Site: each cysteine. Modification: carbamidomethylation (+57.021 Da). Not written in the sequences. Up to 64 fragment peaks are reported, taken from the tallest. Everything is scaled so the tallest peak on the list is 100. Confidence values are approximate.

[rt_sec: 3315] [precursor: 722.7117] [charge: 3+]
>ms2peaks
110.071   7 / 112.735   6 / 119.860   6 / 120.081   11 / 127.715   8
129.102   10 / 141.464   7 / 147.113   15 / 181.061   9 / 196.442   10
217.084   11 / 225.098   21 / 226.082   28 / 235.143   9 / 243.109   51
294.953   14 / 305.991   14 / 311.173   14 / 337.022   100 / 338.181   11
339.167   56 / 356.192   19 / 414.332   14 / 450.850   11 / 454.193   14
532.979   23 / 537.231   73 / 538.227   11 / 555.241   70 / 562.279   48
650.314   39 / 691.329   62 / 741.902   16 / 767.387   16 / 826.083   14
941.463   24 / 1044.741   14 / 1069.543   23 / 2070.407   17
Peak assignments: y1 = 147.113 | y5 = 562.279 | y6 = 691.329 | y8 = 941.463 | y9 = 1069.543 | b2 = 243.109 | b3 = 356.192 | y1-H2O = 129.102 | b2-H2O = 225.098 | b2-NH3 = 226.082 | b3-H2O = 338.181 | b3-NH3 = 339.167 | b4-NH3 = 454.193 | b5-NH3 = 555.241 | b7-NH3 = 767.387 | imm. H = 110.071
Candidate peptides:
1) QNLDTIVQAIQHIEGTQEK at M+1 | 0.90
Mods: none; Formula: C92H153N27O33; Source protein: Transcription factor AP-4 (TFAP4, Q01664); Protein positions: 267-285; Organism: Homo sapiens; Measured neutral mass: 2165.113 Da (M+1 peak); Order not fixed by the main ion series: Q1-N2, D4-I10, H12-I13, G15-E18

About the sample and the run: The sample was sourced from Homo sapiens. Enzymatic digestion was performed using trypsin. Tandem mass spectra were obtained by HCD.